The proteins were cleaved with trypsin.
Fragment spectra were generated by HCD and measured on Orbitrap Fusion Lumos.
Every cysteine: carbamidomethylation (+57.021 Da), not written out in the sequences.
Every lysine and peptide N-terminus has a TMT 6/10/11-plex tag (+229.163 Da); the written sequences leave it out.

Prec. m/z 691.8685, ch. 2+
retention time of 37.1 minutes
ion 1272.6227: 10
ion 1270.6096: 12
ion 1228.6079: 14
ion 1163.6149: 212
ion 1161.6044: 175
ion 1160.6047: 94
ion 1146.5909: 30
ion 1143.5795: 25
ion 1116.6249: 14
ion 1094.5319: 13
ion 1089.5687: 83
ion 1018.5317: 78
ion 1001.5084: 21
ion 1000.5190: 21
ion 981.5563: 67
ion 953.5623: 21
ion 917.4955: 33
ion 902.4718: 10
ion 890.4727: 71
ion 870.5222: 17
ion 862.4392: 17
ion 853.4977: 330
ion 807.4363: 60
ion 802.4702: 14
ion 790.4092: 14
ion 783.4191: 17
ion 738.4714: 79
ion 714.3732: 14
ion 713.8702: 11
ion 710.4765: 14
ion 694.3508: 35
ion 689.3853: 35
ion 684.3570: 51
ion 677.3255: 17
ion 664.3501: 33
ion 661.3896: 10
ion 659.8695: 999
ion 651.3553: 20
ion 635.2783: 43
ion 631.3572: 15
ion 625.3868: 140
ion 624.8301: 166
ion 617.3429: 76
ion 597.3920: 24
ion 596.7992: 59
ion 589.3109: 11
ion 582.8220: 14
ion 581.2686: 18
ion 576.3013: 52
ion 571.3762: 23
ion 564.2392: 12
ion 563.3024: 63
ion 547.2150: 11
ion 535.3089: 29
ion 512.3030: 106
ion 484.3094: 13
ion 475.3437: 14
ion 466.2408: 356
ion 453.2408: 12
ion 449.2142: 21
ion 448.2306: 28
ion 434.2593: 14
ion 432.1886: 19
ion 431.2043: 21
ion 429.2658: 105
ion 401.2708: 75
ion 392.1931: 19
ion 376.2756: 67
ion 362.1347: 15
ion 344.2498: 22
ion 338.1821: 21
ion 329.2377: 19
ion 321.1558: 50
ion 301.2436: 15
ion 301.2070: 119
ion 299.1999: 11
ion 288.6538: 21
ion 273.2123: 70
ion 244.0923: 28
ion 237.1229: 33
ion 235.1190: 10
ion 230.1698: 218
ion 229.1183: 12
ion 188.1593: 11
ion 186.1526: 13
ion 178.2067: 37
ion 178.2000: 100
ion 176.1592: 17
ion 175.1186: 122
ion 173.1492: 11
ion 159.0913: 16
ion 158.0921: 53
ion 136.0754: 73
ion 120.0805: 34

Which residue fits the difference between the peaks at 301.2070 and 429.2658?
A gap of 128.0588 fits glutamine (Q), residue mass 128.0586.

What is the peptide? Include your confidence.
AQM(ox)LLDQYR (prob. 99%)

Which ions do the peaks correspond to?
136.08: Imm-Y
158.09: y1-17
175.12: y1
230.17: intact tag
273.21: a1
301.21: b1
321.16: y2-17
338.18: y2
401.27: a2
429.27: b2
448.23: y3-18
449.21: y3-17
466.24: y3
512.30: b3-64
564.24: y4-17
576.30: b3
581.27: y4
625.39: b4-64
659.87: p-64^2
661.39: a4
677.33: y5-17
689.39: b4
694.35: y5
738.47: b5-64
790.41: y6-17
802.47: b5
807.44: y6
853.50: b6-64
890.47: y7-64
917.50: b6
981.56: b7-64
1018.53: y8-64

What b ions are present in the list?
b1, b2, b3, b4, b5 and b6.

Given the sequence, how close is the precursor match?
Taking 691.8686 as the calculated m/z, the error equals -0.2 ppm.

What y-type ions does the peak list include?
y1, y2, y3, y4, y5 and y6.

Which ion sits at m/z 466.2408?
m/z 466.2408: y3, the last 3 residues (QYR), charge 1+.